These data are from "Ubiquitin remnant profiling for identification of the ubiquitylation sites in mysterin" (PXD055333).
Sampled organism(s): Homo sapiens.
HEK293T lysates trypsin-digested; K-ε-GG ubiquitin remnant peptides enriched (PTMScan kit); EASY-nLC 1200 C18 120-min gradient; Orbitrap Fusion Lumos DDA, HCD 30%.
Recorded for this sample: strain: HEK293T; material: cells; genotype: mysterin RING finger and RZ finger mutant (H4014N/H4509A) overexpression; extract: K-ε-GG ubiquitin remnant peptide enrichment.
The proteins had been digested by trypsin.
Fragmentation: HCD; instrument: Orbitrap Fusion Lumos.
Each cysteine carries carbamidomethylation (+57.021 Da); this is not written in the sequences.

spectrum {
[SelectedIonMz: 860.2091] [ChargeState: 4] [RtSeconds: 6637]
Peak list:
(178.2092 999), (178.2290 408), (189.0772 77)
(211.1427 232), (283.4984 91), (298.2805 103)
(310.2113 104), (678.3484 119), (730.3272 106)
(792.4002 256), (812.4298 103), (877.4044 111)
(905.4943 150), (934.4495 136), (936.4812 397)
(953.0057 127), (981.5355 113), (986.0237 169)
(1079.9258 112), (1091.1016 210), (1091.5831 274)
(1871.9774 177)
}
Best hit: VMQEEIFGPILPIVPVK[+114.0429]NVDEAINFINER - very likely
Modifications: a diglycine remnant of ubiquitin on K17
Bonds covered: 8 of 28
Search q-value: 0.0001
Protein match: Aldehyde dehydrogenase family 3 member A2 (ALDH3A2, P51648)
Location: 327-355
Species: Homo sapiens
Observed mass: 3436.807 Da
Order taken from the database: V1-F7, P9-L11, P12-I13, P15-A22, F25-R29
What each peak is: {"y5+": 678.3484, "y6+": 792.4002, "y7+": 905.4943, "y15+": 1871.9774, "y15++": 936.4812, "y16++": 986.0237, "y18++": 1091.1016, "b7+": 877.4044, "b8+": 934.4495}